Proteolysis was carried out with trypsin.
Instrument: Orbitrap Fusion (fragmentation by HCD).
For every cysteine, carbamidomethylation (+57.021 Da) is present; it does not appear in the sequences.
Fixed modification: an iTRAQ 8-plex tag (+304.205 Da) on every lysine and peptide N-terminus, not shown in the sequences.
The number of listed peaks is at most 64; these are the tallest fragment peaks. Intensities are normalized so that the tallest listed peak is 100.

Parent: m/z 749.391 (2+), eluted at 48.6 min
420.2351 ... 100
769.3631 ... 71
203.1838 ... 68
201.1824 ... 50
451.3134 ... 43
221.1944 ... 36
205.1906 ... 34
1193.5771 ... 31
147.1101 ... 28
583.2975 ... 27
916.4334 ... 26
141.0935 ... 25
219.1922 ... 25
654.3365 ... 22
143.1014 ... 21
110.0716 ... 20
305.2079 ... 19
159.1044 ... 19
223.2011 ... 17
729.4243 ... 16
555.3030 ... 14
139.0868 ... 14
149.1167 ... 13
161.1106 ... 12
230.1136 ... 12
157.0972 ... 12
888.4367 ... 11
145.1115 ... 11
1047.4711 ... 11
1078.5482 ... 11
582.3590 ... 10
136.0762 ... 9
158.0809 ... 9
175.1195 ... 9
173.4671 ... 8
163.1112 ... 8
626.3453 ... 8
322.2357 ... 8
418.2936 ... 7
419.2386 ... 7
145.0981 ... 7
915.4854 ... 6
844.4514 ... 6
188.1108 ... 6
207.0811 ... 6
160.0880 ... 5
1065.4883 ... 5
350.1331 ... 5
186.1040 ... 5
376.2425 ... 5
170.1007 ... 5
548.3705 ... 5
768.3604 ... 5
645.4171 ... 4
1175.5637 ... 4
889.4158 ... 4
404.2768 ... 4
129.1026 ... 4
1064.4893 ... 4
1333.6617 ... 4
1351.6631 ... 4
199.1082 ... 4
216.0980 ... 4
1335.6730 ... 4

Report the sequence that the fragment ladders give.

For precursor m/z 749.391 and charge 2+: neutral mass 1496.767 Da.

y-ion ladder, read starting at the C-terminus, from H2O plus a proton (19.018):
y1 451.3134: +432.2956 = K(+304.21)
y2 582.3590: +131.0456 = M
y3 729.4243: +147.0653 = F
y4 844.4514: +115.0271 = D
y5 915.4854: +71.0340 = A
y6 1078.5482: +163.0628 = Y
Difference between MH+ and the last y ion: 419.23 = D with the terminal +304.21

b ions: N-terminus first, starting mass one proton (1.007):
b1 420.2351: +419.2278 = D with the terminal +304.21
b2 583.2975: +163.0624 = Y
b3 654.3365: +71.0390 = A
b4 769.3631: +115.0266 = D
b5 916.4334: +147.0703 = F
b6 1047.4711: +131.0377 = M
Remainder from the last b ion to MH+ minus water: 432.29 = K(+304.21)

The peptide assignment is DYADFMK, for which the calculated mass is 1496.779 Da.

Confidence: confident
Peak annotations:
420.24 b1+
769.36 b4+
451.31 y1+
583.30 b2+
916.43 b5+
654.34 b3+
729.42 y3+
555.30 a2+
888.44 a5+
1047.47 b6+
1078.55 y6+
582.36 y2+
136.08 imm(Y)
626.35 a3+
915.49 y5+
844.45 y4+
350.13 int(YAD)